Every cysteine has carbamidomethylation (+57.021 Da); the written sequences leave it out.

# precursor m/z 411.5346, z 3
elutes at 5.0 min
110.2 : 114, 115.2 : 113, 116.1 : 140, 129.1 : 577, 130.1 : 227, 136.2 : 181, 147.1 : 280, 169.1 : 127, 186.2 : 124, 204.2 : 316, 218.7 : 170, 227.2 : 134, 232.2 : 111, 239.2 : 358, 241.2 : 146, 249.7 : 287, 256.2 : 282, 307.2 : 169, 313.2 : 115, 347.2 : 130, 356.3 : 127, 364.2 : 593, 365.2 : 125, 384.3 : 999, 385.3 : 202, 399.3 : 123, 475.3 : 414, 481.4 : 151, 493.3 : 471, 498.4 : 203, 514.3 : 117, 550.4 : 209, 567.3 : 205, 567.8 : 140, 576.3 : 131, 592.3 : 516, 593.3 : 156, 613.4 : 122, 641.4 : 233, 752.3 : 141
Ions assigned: 147.1 [y1 +K] | 204.2 [y2 +G] | 364.2 [y3 +C] | 493.3 [y4 +E] | 592.3 [y5 +V] | 752.3 [y6 +C] | 567.3 [y9++ +RQP] | 256.2 [b2 +VR] | 384.3 [b3 +Q] | 481.4 [b4 +P] | 241.2 [b4++] | 641.4 [b5 +C] | 186.2 [y2-H2O] | 475.3 [y4-H2O] | 239.2 [b2-NH3] | 356.3 [a3] | 365.2 [y3 isotope] | 385.3 [b3 isotope] | 593.3 [y5 isotope]
Call: VRQPCVECGK (very high, 99%)
Elemental formula: C49H85N17O16S2
Explained intensity: 62%
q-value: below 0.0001
Observed mass: 1231.582 Da

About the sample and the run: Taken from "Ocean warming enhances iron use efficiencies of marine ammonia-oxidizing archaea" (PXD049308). The analysed material came from Nitrosopumilus maritimus SCM1. The sample: strain: SCM1; material: whole cells; medium: trace metal clean medium with 1 mM ammonia. Digested with trypsin. Instrument used: Orbitrap Fusion. MS2 resolution: low (0.5 m/z tolerance).